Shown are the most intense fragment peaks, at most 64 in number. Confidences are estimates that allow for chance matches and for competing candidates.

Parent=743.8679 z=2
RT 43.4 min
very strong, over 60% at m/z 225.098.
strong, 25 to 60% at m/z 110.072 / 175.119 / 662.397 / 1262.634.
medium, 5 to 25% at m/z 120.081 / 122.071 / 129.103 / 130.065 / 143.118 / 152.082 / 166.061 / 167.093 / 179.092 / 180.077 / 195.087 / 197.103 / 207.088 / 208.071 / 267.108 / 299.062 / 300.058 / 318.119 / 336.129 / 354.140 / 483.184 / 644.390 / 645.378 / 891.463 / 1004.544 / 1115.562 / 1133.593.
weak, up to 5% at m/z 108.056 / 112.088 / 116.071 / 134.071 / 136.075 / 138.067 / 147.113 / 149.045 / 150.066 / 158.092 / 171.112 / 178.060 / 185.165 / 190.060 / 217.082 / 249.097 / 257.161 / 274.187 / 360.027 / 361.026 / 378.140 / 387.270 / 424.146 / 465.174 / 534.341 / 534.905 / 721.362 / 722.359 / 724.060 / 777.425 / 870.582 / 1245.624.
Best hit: SHEELNDQFLVR (confidence 99%)
Modifications: none
Formula: C64H99N19O22
Precursor error: +0.0 ppm
From protein: Lysine--tRNA ligase (lysS, A0A0B6AJP7)
Organism: Priestia megaterium
Peak assignments:
y1+: 175.119
y2+: 274.187
y3+: 387.270
y4+: 534.341
y5+: 662.397
y6+: 777.425
y7+: 891.463
y8+: 1004.544
y9+: 1133.593
y10+: 1262.634
b2+: 225.098
b3+: 354.140
b4+: 483.184
y1-NH3+: 158.092
y2-NH3+: 257.161
b2-H2O+: 207.088
b3-H2O+: 336.129
b4-H2O+: 465.174
a2+: 197.103
internal HE-H2O: 249.097
internal HE: 267.108
immonium H: 110.072
immonium R-NH3: 112.088
immonium F: 120.081

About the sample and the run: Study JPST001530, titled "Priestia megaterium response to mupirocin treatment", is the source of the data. The sample was sourced from Priestia megaterium NBRC 15308 = ATCC 14581. Conditions of this sample: strain: NBRC 15308 (ATCC 14581). Digestion: trypsin. Data acquired on Q Exactive.